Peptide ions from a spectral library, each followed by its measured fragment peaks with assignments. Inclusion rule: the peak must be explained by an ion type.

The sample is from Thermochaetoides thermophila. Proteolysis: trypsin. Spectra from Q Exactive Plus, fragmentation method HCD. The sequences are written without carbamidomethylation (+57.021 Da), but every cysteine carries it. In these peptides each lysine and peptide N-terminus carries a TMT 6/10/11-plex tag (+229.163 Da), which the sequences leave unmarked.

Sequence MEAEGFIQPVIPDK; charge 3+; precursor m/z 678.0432
120.08 42 Imm-F
230.17 27 tag ion
294.68 9 y3²⁺
376.27 47 y1
490.25 6 b2
491.30 7 y2
588.35 100 y3
690.33 8 b4
701.44 19 y4
747.35 38 b5
866.43 15 a6
894.42 62 b6
897.56 26 y6
1007.51 24 b7
1135.56 23 b8
P(correct): 99%